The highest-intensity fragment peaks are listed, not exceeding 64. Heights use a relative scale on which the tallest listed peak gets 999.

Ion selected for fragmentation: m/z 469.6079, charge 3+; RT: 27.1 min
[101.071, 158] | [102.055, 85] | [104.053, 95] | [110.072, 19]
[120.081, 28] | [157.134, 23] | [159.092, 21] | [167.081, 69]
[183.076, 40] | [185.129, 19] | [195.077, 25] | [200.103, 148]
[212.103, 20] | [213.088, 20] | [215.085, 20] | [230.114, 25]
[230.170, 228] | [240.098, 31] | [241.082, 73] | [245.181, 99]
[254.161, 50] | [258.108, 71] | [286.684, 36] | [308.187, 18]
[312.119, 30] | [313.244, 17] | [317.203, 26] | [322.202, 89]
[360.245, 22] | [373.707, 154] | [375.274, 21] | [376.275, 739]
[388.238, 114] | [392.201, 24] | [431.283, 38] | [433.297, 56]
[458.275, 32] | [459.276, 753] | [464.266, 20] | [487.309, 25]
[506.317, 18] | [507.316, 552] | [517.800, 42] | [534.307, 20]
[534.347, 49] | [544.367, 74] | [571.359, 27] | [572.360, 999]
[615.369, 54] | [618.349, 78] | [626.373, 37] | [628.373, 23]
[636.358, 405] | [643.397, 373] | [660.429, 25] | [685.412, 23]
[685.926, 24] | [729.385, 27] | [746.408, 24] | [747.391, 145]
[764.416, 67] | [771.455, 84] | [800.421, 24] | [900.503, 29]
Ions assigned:
| m/z | ion |
|---|---|
| 376.275 | y1 +K[TMT6plex] |
| 507.316 | y2 +M |
| 254.161 | y2 2+ |
| 636.358 | y3 +E |
| 764.416 | y4 +Q |
| 317.203 | b1 +[TMT6plex]-S |
| 388.238 | b2 +A |
| 459.276 | b3 +A |
| 572.360 | b4 +L |
| 643.397 | b5 +A |
| 771.455 | b6 +Q |
| 900.503 | b7 +E |
| 618.349 | y3-H2O |
| 746.408 | y4-H2O |
| 747.391 | y4-NH3 |
| 373.707 | y4-H2O 2+ |
| 360.245 | a2 |
| 431.283 | a3 |
| 544.367 | a4 |
| 157.134 | int. AL-CO |
| 185.129 | int. AL |
| 200.103 | int. AQ |
| 230.114 | int. QE-CO |
| 240.098 | int. QE-H2O |
| 258.108 | int. QE |
| 101.071 | imm. Q |
| 102.055 | imm. E |
| 104.053 | imm. M |
| 230.170 | whole tag |
Suggested sequence: [TMT6plex]-SAALAQEMK[TMT6plex] [confident]
Mods: a TMT 6/10/11-plex tag on the N-terminus and a TMT 6/10/11-plex tag on K9
Theoretical neutral mass: 1405.8005 Da
Matched intensity: 82%
Bond coverage: 8 of 8
Observed mass: 1405.802 Da
Residues whose order the peaks leave open: none

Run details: In terms of species, the sample is from Oceanidesulfovibrio marinus. Proteins were proteolysed with trypsin. MS instrument: Q Exactive Plus | fragmentation: HCD.